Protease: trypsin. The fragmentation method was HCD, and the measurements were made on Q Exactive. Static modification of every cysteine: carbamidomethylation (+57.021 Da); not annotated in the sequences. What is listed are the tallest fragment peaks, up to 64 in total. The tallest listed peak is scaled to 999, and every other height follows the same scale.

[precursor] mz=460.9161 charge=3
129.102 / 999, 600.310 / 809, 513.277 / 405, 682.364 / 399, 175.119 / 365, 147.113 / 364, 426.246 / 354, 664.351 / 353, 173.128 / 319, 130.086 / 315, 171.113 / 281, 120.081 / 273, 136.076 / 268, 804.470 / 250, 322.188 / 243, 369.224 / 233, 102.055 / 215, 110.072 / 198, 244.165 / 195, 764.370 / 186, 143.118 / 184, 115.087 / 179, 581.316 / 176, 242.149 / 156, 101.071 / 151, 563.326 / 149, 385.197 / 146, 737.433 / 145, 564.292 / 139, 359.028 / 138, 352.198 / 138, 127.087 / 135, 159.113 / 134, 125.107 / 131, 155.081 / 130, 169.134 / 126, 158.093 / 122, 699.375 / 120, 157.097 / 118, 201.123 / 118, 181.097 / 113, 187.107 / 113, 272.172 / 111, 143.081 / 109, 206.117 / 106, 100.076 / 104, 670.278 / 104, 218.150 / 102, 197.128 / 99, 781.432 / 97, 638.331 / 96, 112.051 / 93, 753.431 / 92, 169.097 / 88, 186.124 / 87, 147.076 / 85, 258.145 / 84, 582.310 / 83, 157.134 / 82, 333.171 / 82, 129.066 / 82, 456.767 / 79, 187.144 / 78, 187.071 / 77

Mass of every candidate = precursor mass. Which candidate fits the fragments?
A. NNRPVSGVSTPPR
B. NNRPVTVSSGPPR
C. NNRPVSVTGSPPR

Answer B: NNRPVTVSSGPPR. Ion matches (b and y): 5 for A, 11 for B and 6 for C.

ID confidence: 99%
Peak assignments: 175.119 = y1, 272.172 = y2, 369.224 = y3, 426.246 = y4, 513.277 = y5, 600.310 = y6, 699.375 = y7, 385.197 = b3, 581.316 = b5, 682.364 = b6, 781.432 = b7, 158.093 = y1-NH3, 352.198 = y3-NH3, 564.292 = b5-NH3, 664.351 = b6-H2O, 333.171 = b6-NH3 2+